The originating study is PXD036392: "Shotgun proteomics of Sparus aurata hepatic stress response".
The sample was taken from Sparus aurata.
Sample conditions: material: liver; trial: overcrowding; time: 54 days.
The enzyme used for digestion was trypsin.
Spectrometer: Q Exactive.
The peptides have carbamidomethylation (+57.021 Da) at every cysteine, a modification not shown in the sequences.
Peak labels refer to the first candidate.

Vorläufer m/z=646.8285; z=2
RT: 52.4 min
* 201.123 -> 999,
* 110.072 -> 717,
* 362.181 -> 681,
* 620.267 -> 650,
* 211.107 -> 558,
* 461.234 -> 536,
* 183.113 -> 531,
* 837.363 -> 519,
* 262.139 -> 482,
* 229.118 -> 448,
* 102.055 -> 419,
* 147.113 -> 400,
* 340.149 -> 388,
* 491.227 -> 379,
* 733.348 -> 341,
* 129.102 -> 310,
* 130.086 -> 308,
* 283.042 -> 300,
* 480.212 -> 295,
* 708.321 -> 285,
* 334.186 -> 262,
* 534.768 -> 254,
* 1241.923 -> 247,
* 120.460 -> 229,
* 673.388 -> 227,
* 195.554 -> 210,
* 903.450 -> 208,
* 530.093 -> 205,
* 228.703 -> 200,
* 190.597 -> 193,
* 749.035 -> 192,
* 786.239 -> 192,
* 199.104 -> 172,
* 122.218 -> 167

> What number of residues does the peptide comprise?
Residue count: 11.

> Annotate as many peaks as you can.
147.11 (y1 +K), 262.14 (y2 +D), 461.23 (y4 +AQ), 673.39 (y6 +LV), 534.77 (y9++ +HEE), 362.18 (b3 +(pyro)-QLH), 491.23 (b4 +E), 620.27 (b5 +E), 733.35 (b6 +L), 903.45 (b8 +VA), 129.10 (y1-H2O), 130.09 (y1-NH3), 334.19 (a3), 102.06 (imm. E), 110.07 (imm. H)

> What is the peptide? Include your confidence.
(pyro)-QLHEELVAQDK
ID confidence: 0.99
Not ruled out: none found

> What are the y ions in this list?
y1, y2, y4, y6 and y9.

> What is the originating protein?
Carnitine O-palmitoyltransferase 2, mitochondrial (CPT2, A0A671UYL3), residues 104 to 114.

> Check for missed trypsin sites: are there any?
Zero.

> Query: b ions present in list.
b3, b4, b5, b6 and b8.